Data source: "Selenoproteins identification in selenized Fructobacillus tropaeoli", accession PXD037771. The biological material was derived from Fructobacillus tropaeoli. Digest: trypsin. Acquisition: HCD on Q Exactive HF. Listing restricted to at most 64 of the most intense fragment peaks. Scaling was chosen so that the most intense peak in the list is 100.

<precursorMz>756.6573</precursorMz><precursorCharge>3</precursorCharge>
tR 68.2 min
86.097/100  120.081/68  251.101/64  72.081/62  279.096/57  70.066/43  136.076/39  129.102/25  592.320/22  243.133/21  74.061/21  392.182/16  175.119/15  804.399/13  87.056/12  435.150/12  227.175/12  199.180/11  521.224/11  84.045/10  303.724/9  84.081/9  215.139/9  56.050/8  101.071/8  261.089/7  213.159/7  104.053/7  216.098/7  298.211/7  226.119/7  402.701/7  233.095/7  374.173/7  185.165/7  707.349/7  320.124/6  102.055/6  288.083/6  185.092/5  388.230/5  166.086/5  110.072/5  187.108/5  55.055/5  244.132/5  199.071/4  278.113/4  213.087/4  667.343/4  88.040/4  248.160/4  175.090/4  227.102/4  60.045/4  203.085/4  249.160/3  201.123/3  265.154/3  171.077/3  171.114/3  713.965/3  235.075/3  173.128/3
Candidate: DYIEMFGDDYNTPDGFNVR (highly likely, 90%)
Elemental formula: C100H138N24O35S | Calculated mass: 2266.9477 Da | Bond coverage: 8 of 18 | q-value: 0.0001 | Source protein: UDP-glucose 4-epimerase (FTRO_0070890, A0A3F3H110) | Taxon: Fructobacillus tropaeoli | Observed mass: 2266.950 Da
Matched peaks: 70.066 = P immonium, 72.081 = V immonium, 74.061 = T immonium, 84.045 = E-H2O immonium, 86.097 = L/I immonium, 87.056 = N immonium, 88.040 = a_1, 102.055 = E immonium, 104.053 = M immonium, 120.081 = F immonium, 136.076 = Y immonium, 175.119 = y_1, 185.092 = internal-PD-CO, 213.087 = internal-PD, 215.139 = internal-IE-CO, 216.098 = internal-NT, 243.133 = internal-IE, 251.101 = a_2, 261.089 = b_2-H2O, 278.113 = internal-YN, 279.096 = b_2, 288.083 = internal-GDD, 320.124 = internal-FGD, 374.173 = b_3-H2O, 388.230 = y_3, 392.182 = b_3, 402.701 = y_7(2+), 435.150 = internal-FGDD, 521.224 = b_4, 592.320 = y_5, 707.349 = y_6, 804.399 = y_7